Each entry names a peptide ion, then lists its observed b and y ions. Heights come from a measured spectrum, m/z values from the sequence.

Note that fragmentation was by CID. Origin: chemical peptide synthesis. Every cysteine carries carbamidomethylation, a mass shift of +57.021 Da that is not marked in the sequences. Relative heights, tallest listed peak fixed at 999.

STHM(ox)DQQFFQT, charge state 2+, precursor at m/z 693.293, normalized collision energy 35
248.12  70 y2 / 326.15  20 b3 / 395.19  90 y3 / 473.18  30 b4 / 496.20  60 b8(2+) /
542.26  100 y4 / 569.73  240 b9(2+) / 588.21  90 b5 / 599.25  80 y9(2+) / 633.76  999 b10(2+) /
649.78  30 y10(2+) / 670.32  120 y5 / 716.27  100 b6 / 798.38  30 y6 / 844.33  210 b7 /
913.41  10 y7 / 991.39  350 b8 / 1060.44  40 y8 / 1138.46  330 b9

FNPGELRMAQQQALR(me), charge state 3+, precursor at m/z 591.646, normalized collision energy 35
262.12  110 b2 / 501.31  10 y4 / 508.75  10 b9(2+) / 572.78  30 b10(2+) / 614.85  50 y10(2+) /
679.37  10 y11(2+) / 707.88  10 y12(2+) / 756.41  999 y13(2+) / 757.43  220 y6

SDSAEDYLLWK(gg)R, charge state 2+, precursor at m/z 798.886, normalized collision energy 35
290.10  10 b3 / 417.26  350 y2 / 490.18  40 b5 / 603.34  999 y3 / 605.20  70 b6 /
618.82  20 y8(2+) / 654.34  60 y9(2+) / 697.86  230 y10(2+) / 716.42  739 y4 / 755.37  10 y11(2+) /
768.27  100 b7 / 829.50  410 y5 / 881.35  180 b8 / 992.57  290 y6 / 994.44  210 b9 /
1107.59  290 y7 / 1180.52  90 b10 / 1236.64  130 y8 / 1307.67  20 y9 / 1422.65  90 b11

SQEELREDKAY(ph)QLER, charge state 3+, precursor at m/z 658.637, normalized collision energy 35
216.10  130 b2 / 304.16  43 y2 / 345.14  43 b3 / 417.25  43 y3 / 494.22  348 b8(2+) /
545.30  130 y4 / 551.75  217 y8(2+) / 558.27  43 b9(2+) / 587.27  87 b5 / 593.79  130 b10(2+) /
616.27  87 y9(2+) / 694.32  130 y10(2+) / 715.30  43 b11(2+) / 743.37  43 b6 / 750.86  304 y11(2+) /
788.33  217 y5 / 815.39  174 y12(2+) / 859.37  261 y6 / 872.41  217 b7 / 879.91  999 y13(2+) /
900.40  130 b14(2+) / 987.47  261 y7

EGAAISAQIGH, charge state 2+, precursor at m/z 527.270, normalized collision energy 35
156.08  100 y1 / 213.10  60 y2 / 258.11  120 b3 / 326.18  130 y3 / 329.15  230 b4 /
363.20  20 y7(2+) / 398.72  30 y8(2+) / 434.24  20 y9(2+) / 442.23  330 b5 / 454.24  120 y4 /
600.30  60 b7 / 612.31  999 y6 / 725.39  559 y7 / 728.36  60 b8 / 796.43  60 y8 /
841.44  70 b9 / 898.46  100 b10 / 924.49  20 y10

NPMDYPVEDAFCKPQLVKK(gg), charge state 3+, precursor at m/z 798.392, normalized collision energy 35
261.16  40 y1 / 343.14  40 b3 / 389.25  70 y2 / 413.76  10 y6(2+) / 458.17  110 b4 /
477.81  40 y7(2+) / 488.32  30 y3 / 557.82  30 y8(2+) / 601.40  20 y4 / 621.23  110 b5 /
631.36  40 y9(2+) / 666.88  190 y10(2+) / 718.29  30 b6 / 724.39  120 y11(2+) / 729.46  20 y5 /
784.33  30 b13(2+) / 788.91  250 y12(2+) / 817.35  20 b7 / 826.51  170 y6 / 832.86  10 b14(2+) /
838.45  80 y13(2+) / 886.97  999 y14(2+) / 896.89  20 b15(2+) / 946.40  20 b8 / 954.61  40 y7 /
968.50  739 y15(2+) / 1002.96  10 b17(2+) / 1026.02  519 y16(2+) / 1061.42  30 b9 / 1067.01  20 b18(2+) /
1091.54  360 y17(2+) / 1114.64  30 y8 / 1132.46  10 b10 / 1140.06  20 y18(2+) / 1261.71  10 y9 /
1279.53  10 b11 / 1332.75  10 y10 / 1439.56  10 b12

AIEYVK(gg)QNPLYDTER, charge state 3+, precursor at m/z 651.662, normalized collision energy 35
185.13  20 b2 / 304.16  10 y2 / 314.17  110 b3 / 342.15  20 y5(2+) / 405.21  90 y3 /
409.72  10 b6(2+) / 447.22  549 y7(2+) / 473.75  40 b7(2+) / 477.23  150 b4 / 504.24  280 y8(2+) /
520.24  340 y4 / 530.77  90 b8(2+) / 568.27  230 y9(2+) / 576.30  460 b5 / 579.30  70 b9(2+) /
635.84  300 b10(2+) / 683.30  939 y5 / 689.34  440 y10(2+) / 717.37  50 b11(2+) / 738.88  330 y11(2+) /
774.89  60 b12(2+) / 796.38  70 y6 / 818.44  170 b6 / 820.41  589 y12(2+) / 825.41  10 b13(2+) /
884.93  999 y13(2+) / 893.44  300 y7 / 941.47  10 y14(2+) / 946.50  140 b7 / 1007.48  70 y8 /
1060.54  120 b8 / 1135.54  10 y9 / 1157.59  10 b9

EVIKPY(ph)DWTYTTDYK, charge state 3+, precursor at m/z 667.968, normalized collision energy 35
229.12  30 b2 / 263.63  20 y4(2+) / 284.18  20 b5(2+) / 310.18  250 y2 / 314.15  20 y5(2+) /
342.20  30 b3 / 395.68  220 y6(2+) / 405.69  10 b6(2+) / 425.20  80 y3 / 446.21  180 y7(2+) /
463.21  40 b7(2+) / 470.30  30 b4 / 526.25  270 y4 / 539.25  300 y8(2+) / 556.25  150 b8(2+) /
567.35  90 b5 / 596.76  30 y9(2+) / 606.77  440 b9(2+) / 627.30  829 y5 / 688.30  70 b10(2+) /
718.28  30 y10(2+) / 738.83  180 b11(2+) / 766.80  70 y11(2+) / 789.35  60 b12(2+) / 790.36  999 y6 /
830.85  140 y12(2+) / 846.86  60 b13(2+) / 887.39  200 y13(2+) / 891.41  250 y7 / 925.41  110 b7 /
928.39  190 b14(2+) / 936.93  50 y14(2+) / 1077.49  10 y8 / 1111.49  110 b8 / 1212.53  60 b9

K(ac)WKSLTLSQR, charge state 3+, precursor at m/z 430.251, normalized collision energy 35
175.12  20 y1 / 195.61  30 y3(2+) / 243.15  20 b3(2+) / 252.15  160 y4(2+) / 286.66  20 b4(2+) /
303.18  250 y2 / 343.21  100 b5(2+) / 357.19  70 b2 / 390.21  999 y3 / 393.73  320 b6(2+) /
450.27  180 b7(2+) / 466.78  80 y8(2+) / 485.29  80 b3 / 493.79  40 b8(2+) / 503.29  649 y4 /
559.82  50 y9(2+) / 572.32  40 b4 / 604.34  210 y5 / 685.40  180 b5 / 786.45  180 b6 /
899.53  20 b7

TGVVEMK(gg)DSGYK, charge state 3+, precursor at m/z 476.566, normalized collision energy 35
147.11  30 y1 / 159.08  100 b2 / 227.62  20 y4(2+) / 258.14  210 b3 / 285.13  10 y5(2+) /
310.18  30 y2 / 357.21  80 b4 / 367.20  60 y3 / 406.20  220 y6(2+) / 430.22  60 b7(2+) /
454.23  180 y4 / 471.72  20 y7(2+) / 486.26  60 b5 / 487.73  30 b8(2+) / 531.25  20 b9(2+) /
536.24  220 y8(2+) / 559.76  30 b10(2+) / 569.26  330 y5 / 585.78  999 y9(2+) / 617.30  70 b6 /
635.31  979 y10(2+) / 641.29  20 b11(2+) / 663.82  509 y11(2+) / 811.39  50 y6 / 942.43  40 y7 /
1071.48  20 y8

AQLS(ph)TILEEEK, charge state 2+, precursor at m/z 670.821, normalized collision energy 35
200.10  240 b2 / 276.16  250 y2 / 313.19  320 b3 / 324.17  130 y5(2+) / 380.71  50 y6(2+) /
405.20  310 y3 / 431.23  60 y7(2+) / 480.19  120 b4 / 514.73  120 y8(2+) / 534.24  779 y4 /
571.27  539 y9(2+) / 581.23  320 b5 / 635.30  559 y10(2+) / 647.32  999 y5 / 694.32  190 b6 /
760.41  150 y6 / 807.40  140 b7 / 861.46  250 y7 / 936.44  100 b8 / 1028.45  390 y8 /
1065.49  100 b9 / 1141.54  529 y9 / 1194.53  100 b10